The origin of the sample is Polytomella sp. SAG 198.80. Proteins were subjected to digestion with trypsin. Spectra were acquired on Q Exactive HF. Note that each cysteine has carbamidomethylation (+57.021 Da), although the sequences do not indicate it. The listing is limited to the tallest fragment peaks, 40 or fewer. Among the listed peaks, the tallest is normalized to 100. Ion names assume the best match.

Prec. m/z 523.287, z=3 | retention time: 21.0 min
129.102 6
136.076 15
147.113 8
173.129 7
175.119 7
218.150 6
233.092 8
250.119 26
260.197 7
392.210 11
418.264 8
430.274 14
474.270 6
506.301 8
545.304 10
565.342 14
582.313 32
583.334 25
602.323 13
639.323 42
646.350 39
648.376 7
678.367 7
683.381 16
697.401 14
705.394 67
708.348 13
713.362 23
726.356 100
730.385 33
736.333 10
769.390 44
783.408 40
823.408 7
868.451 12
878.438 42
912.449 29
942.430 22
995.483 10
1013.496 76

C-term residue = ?
Residue: arginine (R).

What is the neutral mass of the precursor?
That works out to 1566.839 Da: (m/z − 1.00728) × 3.

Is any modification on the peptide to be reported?
No modification to report.

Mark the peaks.
y1 (175.119); y4 (430.274); y5 (545.304); y6 (646.350); y7 (783.408); y7++ (392.210); y8 (912.449); y9 (1013.496); y9-H2O (995.483)

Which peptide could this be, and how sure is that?
LQSLITEHTDAIAR - almost certain, 99%

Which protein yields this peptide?
methylmalonate-semialdehyde dehydrogenase (CoA acylating) (PPAR00522_LOCUS416, A0A7S0UIT6, Polytomella parva), residues 110 to 123.

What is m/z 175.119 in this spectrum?
The peak at m/z 175.119 is y1: the last residue (R), charge 1+.